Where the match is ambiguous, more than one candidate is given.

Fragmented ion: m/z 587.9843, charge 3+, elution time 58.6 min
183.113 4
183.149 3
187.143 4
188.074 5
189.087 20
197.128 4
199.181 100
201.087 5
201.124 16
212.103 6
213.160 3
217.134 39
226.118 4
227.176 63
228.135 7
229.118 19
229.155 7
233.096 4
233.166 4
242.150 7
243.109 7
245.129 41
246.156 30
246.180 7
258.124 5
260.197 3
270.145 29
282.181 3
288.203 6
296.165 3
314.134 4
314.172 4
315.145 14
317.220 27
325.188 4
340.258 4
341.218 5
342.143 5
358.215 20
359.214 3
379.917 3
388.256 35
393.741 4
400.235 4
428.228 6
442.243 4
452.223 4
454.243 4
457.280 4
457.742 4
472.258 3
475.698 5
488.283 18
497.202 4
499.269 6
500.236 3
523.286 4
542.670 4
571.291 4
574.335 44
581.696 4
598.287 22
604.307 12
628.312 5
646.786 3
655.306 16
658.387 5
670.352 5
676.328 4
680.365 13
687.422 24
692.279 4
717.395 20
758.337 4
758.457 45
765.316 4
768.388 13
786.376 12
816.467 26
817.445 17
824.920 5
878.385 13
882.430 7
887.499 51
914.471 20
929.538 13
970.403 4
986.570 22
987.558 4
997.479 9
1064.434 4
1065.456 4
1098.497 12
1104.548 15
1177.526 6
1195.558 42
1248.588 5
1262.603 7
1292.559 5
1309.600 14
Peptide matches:
- ILLINPTDSDAVGNAVK with a sodium ion in place of a proton (+21.982 Da); the site is not settled (90%)
What each peak is: 246.180 y2; 317.220 y3; 488.283 y5; 658.387 y7; 882.430 y9; 1098.497 y11; 1195.558 y12; 598.287 y12^2; 1309.600 y13; 655.306 y13^2; 768.388 y15^2; 824.920 y16^2; 227.176 b2; 340.258 b3; 1104.548 b10; 229.155 y2-NH3; 1177.526 y12-H2O; 1292.559 y13-NH3; 646.786 y13-NH3^2; 199.181 a2; 228.135 internal-AVG; 243.109 internal-GNA; 314.134 internal-PTD; 325.188 internal-INP; 341.218 internal-LIN

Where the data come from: Sample conditions: organism: Escherichia coli prey with Bdellovibrio bacteriovorus predator; strain: B. bacteriovorus HD100 Δbd0875 on E. coli S17-1; material: empty bdelloplasts enriched by Percoll gradient; genotype: predator deletion of bd0875 (MIDAS adhesin). Proteins were proteolysed with trypsin. Instrument used: Q Exactive. Fragmentation used: HCD.